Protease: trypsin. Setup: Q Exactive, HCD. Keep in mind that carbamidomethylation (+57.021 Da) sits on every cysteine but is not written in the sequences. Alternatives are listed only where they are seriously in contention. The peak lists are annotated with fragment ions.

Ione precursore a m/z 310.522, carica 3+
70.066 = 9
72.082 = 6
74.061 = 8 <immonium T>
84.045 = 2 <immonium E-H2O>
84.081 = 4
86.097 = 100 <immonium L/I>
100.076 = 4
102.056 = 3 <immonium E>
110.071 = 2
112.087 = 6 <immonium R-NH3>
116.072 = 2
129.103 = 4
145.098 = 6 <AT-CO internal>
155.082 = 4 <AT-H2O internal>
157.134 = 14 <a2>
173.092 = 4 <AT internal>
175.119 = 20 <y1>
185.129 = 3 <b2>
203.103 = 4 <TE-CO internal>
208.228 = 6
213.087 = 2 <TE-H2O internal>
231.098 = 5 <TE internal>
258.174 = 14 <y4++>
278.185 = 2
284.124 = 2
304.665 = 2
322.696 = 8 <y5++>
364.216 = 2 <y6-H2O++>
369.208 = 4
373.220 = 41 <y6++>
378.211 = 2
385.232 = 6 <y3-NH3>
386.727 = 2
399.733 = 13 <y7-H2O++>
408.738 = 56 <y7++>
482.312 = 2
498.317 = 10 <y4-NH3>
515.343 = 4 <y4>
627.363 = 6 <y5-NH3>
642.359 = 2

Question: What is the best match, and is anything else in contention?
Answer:
  LATELARR (99%)

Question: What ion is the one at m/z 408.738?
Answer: The signal at m/z 408.738 is annotated y7++: the last 7 residues (ATELARR), charge 2+.